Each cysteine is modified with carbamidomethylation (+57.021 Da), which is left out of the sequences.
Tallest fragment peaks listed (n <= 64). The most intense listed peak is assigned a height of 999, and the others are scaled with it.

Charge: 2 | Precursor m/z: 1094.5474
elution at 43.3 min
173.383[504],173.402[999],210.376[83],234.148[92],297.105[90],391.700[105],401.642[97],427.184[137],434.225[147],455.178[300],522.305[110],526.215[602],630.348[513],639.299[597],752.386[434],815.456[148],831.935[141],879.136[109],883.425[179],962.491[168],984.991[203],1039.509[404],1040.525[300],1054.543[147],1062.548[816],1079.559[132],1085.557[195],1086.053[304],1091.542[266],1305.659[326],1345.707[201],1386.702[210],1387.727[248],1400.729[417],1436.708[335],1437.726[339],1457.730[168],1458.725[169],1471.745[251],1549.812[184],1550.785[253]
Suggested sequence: (pyro)-QDDLALLMTLEM(ox)GKPVAESK
Match probability: 99%
Alternatives: n/a
Modifications: cyclisation to pyroglutamate on the N-terminus and oxidation on M12; Monoisotopic mass: 2187.0803 Da; Backbone bonds with an ion: 11 of 19; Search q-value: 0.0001; Protein: Succinate-semialdehyde dehydrogenase [NADP(+)] GabD (gabD2, A0A0D8FTL2); Protein positions: 92-111; Measured neutral mass: 2187.080 Da; Stretches of unproven order: Q1-L4, T9-L10, G13-K14, P15-V16, A17-E18, S19-K20
Matched peaks:
y_2+: 234.148
y_4+: 434.225
y_6+: 630.348
y_8+: 815.456
y_9+: 962.491
y_10+: 1091.542
y_12+: 1305.659
y_13+: 1436.708
y_14+: 1549.812
y_15++: 831.935
b_4+: 455.178
b_5+: 526.215
b_6+: 639.299
b_7+: 752.386
b_8+: 883.425
b_10-H2O+: 1079.559
a_4+: 427.184
precursor-CH4SO++: 1062.548
precursor-H2O++: 1085.557
precursor-NH3++: 1086.053

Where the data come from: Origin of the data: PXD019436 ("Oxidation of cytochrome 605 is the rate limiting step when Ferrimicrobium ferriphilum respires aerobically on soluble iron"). The sample derives from Ferrimicrobium acidiphilum DSM 19497. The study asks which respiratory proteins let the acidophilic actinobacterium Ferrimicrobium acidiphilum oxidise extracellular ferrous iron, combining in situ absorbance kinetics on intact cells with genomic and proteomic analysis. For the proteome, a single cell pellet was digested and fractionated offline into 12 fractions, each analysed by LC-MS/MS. The sample: run type: fraction series; strain: DSM 19497; material: cells; fraction: basic reverse phase fraction 11. Enzyme used for proteolysis: trypsin. Instrument and fragmentation method: Orbitrap Fusion, HCD.